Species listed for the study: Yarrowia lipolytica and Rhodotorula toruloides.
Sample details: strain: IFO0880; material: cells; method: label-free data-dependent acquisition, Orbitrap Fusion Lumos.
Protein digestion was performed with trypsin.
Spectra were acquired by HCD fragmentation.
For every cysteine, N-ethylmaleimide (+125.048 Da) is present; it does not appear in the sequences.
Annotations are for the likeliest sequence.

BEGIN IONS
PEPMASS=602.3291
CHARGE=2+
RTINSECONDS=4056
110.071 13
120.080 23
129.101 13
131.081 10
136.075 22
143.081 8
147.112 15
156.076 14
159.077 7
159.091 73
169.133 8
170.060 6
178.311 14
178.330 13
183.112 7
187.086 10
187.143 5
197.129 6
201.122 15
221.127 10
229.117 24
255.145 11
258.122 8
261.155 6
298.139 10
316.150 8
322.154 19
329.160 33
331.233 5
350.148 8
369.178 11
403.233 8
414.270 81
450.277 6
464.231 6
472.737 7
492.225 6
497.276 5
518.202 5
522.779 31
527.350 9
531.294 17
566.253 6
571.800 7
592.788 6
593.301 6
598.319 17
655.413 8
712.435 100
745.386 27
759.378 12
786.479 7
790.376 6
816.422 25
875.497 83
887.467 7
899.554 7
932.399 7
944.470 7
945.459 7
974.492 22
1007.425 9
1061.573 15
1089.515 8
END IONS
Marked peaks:
ion	m/z
y1+	147.112
y4+	414.270
y5+	527.350
y6+	655.413
y7+	712.435
y8+	875.497
y9+	1061.573
y9++	531.294
b2+	143.081
b3+	329.160
b4+	492.225
b7+	790.376
b9+	944.470
y1-H2O+	129.101
y9-NH3++	522.779
a4+	464.231
int(AW)	258.122
int(WY-CO)	322.154
int(WY)	350.148
immonium Y	136.075
immonium W	159.091
Rank 1: AAWYGQIPGLK, very strong, 99%
Bond coverage: 8 of 10
Observed mass: 1202.644 Da
Peptide ends: one end was not made by the enzyme